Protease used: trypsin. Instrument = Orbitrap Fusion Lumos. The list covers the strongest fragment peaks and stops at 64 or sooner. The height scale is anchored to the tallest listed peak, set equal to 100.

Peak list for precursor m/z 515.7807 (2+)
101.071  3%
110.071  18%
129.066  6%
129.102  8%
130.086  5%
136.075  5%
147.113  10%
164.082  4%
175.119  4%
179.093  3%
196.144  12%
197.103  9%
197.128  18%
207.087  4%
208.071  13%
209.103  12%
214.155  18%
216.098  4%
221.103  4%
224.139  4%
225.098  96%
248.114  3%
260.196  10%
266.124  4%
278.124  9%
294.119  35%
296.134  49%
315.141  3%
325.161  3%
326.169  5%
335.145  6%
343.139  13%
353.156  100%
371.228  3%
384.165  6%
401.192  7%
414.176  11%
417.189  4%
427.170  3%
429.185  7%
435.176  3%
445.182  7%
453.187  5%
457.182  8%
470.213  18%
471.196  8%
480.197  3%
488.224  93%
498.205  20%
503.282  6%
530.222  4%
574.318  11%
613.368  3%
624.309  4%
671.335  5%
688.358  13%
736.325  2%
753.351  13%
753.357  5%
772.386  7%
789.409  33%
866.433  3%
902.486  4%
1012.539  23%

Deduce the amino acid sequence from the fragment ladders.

Neutral mass 1029.547 Da (precursor m/z 515.7807, 2+).

Reading from the C-terminal end, the y series starts at water plus a proton (19.018):
y1 147.113: +128.095 = K
y2 260.196: +113.083 = L/I
y4 503.282: +243.086 = a mass that would fit D + Q, or E + N, or G + W
y5 574.318: +71.036 = A
y6 688.358: +114.040 = N
y7 789.409: +101.051 = T
y8 902.486: +113.077 = L/I
Subtract the last y ion from the whole peptide (MH+): 128.07 = Q

That gives QLTNA(243.086 Da)LK; these steps do not settle the rest. Leu and Ile weigh the same, so both are written L.

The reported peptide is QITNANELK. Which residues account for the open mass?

The gap of 243.086 is NE, calculated 243.086.
Calculated mass 1029.545 Da; observed 1029.547 Da.

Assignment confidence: very strong
Identified fragments: 101.071: a1 | 129.102: y1-H2O | 130.086: y1-NH3 | 147.113: y1 | 214.155: a2 | 224.139: b2-H2O | 260.196: y2 | 326.169: b3-NH3 | 371.228: y3-H2O | 503.282: y4 | 574.318: y5 | 624.309: b6-H2O | 671.335: y6-NH3 | 688.358: y6 | 753.351: b7-H2O | 772.386: y7-NH3 | 789.409: y7 | 866.433: b8-H2O | 902.486: y8